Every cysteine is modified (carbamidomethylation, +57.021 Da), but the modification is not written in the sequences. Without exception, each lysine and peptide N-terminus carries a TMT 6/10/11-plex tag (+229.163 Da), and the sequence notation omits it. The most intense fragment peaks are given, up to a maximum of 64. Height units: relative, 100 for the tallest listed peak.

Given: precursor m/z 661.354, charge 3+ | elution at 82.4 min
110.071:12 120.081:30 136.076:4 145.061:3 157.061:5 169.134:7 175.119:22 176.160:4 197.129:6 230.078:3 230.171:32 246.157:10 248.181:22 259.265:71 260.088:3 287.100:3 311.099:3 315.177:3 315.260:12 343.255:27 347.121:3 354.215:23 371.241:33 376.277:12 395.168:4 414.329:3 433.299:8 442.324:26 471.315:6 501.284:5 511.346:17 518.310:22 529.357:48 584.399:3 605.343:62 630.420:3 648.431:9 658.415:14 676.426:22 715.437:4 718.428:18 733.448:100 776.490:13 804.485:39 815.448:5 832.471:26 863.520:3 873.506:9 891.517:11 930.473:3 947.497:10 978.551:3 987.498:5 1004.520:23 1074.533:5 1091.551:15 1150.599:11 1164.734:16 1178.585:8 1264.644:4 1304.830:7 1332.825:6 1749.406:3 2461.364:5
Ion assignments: {"immonium F": 120.08, "int SG": 145.06, "int PV-28": 169.13, "y1": 175.12, "int PV": 197.13, "int DN": 230.08, "intact tag": 230.17, "int SGD": 260.09, "int GDN": 287.10, "a1": 315.26, "b1": 343.26, "int SSGD": 347.12, "y3-17": 354.22, "y3": 371.24, "a2": 414.33, "b2": 442.32, "y4-17": 501.28, "b3-18": 511.35, "y4": 518.31, "b3": 529.36, "y5": 605.34, "a4": 648.43, "b4-18": 658.42, "b4": 676.43, "b5-18": 715.44, "y6": 718.43, "b5": 733.45, "a6": 776.49, "b6": 804.49, "y7-17": 815.45, "y7": 832.47, "a7": 863.52, "b7-18": 873.51, "b7": 891.52, "y8-17": 930.47, "y8": 947.50, "b8": 978.55, "y9-17": 987.50, "y9": 1004.52, "y10-17": 1074.53, "y10": 1091.55, "b10": 1150.60, "y11": 1178.59, "b11": 1264.64}
Putative peptide: IVSFGASSGDNLSFPVR (99%)
Mods: only the fixed ones | Molecular formula: C86[13C]4H141N22[15N]O27 | Theoretical neutral mass: 1981.0472 Da | Cleavages seen: 15 of 16 | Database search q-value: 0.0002 | From protein: Uncharacterized zinc-type alcohol dehydrogenase-like protein YogA (yogA, O35017) | Residues the ladder does not order: P15-V16

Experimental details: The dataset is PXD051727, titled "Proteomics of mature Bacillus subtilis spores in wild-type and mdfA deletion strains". The sample originates from Bacillus subtilis PY79. The sample: strain: PY79; material: mature spores; extract: high pH reversed-phase peptide fraction; fraction: 7. The protein sample was treated with trypsin for digestion. For these measurements the instrument was Orbitrap Fusion.